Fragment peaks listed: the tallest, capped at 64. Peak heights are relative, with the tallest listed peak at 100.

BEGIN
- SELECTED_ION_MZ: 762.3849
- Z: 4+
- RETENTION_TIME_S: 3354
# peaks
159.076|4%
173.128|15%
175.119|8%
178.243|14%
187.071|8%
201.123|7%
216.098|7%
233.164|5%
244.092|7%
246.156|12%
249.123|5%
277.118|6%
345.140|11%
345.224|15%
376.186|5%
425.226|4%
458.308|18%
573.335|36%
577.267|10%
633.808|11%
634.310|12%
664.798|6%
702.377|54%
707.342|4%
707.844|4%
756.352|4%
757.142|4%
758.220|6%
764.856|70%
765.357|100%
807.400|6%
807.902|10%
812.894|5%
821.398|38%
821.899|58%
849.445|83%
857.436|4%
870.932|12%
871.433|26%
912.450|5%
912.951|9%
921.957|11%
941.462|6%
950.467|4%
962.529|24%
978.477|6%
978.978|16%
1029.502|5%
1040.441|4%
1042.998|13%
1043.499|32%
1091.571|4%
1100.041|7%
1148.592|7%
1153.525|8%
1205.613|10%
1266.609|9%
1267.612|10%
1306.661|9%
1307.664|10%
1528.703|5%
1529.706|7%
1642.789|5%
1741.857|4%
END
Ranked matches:
1. SISEEGHHYLIFDLVTGGELFEDIVAR (confidence 99%)
Chemical formula: C138H208N34O44
Explained intensity: 81%
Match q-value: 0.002
Source protein: Calcium/calmodulin-dependent protein kinase type II subunit alpha (CAMK2A, Q9UQM7)
Residues: 78-104
Protein's organism: Homo sapiens
Measured neutral mass: 3045.510 Da
Residues the ladder does not order: S1-I2, S3-Y9
Labelled peaks:
mz,ion
175.119,y1 +R
246.156,y2 +A
345.224,y3 +V
458.308,y4 +I
573.335,y5 +D
702.377,y6 +E
849.445,y7 +F
425.226,y7^2+
962.529,y8 +L
1091.571,y9 +E
1148.592,y10 +G
1205.613,y11 +G
1306.661,y12 +T
201.123,b2 +SI
1040.441,b9
1153.525,b10 +L
577.267,b10^2+
1266.609,b11 +I
633.808,b11^2+
707.342,b12^2+ +F
1528.703,b13 +D
764.856,b13^2+
821.398,b14^2+ +L
870.932,b15^2+ +V
978.477,b18^2+ +TGG
1042.998,b19^2+ +E
912.450,b16-H2O^2+
173.128,a2
159.076,internal-TG
187.071,internal-EG
216.098,internal-TGG
244.092,internal-GGE
249.123,internal-FE-CO
277.118,internal-FE
345.140,internal-TGGE
376.186,internal-IFD
634.310,b11^2+ 13C
707.844,b12^2+ 13C
765.357,b13^2+ 13C
821.899,b14^2+ 13C
912.951,b16-H2O^2+ 13C
1267.612,b11 13C
1307.664,y12 13C
1529.706,b13 13C

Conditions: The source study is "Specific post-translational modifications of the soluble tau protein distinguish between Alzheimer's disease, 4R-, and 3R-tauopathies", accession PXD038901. organism=Homo sapiens. Conditions of this sample: material: post mortem brain cortex. The proteins were cleaved with trypsin. Acquired on Orbitrap Fusion Lumos with HCD.